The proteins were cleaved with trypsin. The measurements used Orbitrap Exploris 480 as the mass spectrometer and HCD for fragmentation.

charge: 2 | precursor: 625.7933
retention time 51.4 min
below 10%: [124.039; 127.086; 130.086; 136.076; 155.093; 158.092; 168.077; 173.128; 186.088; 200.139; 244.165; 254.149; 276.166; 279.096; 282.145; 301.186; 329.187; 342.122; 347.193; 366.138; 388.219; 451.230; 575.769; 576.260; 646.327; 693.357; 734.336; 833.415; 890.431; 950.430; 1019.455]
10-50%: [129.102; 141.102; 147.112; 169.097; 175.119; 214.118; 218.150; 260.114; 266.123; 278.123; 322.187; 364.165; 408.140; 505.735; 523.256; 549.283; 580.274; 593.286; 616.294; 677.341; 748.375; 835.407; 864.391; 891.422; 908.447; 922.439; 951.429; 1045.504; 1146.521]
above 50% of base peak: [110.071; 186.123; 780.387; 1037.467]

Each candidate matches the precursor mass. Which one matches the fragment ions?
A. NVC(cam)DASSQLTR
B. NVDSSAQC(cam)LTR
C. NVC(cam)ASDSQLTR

B fits best.

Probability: 99%
Fragment matches:
* 158.092 = y1-NH3
* 175.119 = y1
* 186.123 = a2
* 214.118 = b2
* 276.166 = y2
* 549.283 = y4
* 677.341 = y5
* 748.375 = y6
* 835.407 = y7
* 922.439 = y8
* 1019.455 = y9-H2O
* 1037.467 = y9